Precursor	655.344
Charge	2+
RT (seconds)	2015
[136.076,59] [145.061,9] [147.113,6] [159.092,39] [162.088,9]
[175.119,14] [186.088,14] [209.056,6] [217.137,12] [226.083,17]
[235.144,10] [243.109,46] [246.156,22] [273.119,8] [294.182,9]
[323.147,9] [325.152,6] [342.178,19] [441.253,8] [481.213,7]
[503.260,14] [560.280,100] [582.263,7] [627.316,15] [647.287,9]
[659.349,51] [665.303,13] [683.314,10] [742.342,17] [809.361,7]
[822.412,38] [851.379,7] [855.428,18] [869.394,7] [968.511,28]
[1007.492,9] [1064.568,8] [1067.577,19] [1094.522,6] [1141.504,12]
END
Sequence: NQVLIDGEFFK [secure]
Modifications: none
Theoretical neutral mass: 1308.6714 Da
Intensity explained: 29%
Backbone bonds with an ion: 8 of 10
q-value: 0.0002
Fragment annotation: y1+ = 147.113; b2-NH3+ = 226.083; b2+ = 243.109; y2+ = 294.182; b3-NH3+ = 325.152; b3+ = 342.178; y3+ = 441.253; y5+ = 627.316; y6+ = 742.342; y7+ = 855.428; y8+ = 968.511; y9+ = 1067.577
Further peaks fit a co-eluting peptide: NAHSATTWSGQYVGGAEAR/3 at m/z 654.98, with y1+ = 175.119; b2+ = 186.088; y2+ = 246.156; b3+ = 323.147; b5+ = 481.213; y5+ = 503.260; y6+ = 560.280; b6+ = 582.263; y7+ = 659.349; b7+ = 683.314; y8+ = 822.412; b8+ = 869.394; y10+ = 1007.492; y11+ = 1094.522; b11+ = 1141.504

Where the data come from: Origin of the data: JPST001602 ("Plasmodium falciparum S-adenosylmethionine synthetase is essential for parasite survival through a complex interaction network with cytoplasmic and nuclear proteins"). Experimental condition: organism: Plasmodium falciparum; strain: NF54; extract: streptavidin pull-down of biotinylated proteins; method: nanoLC-MS/MS Orbitrap Exploris 480 DDA positive mode. Digested with trypsin. Fragmentation | HCD.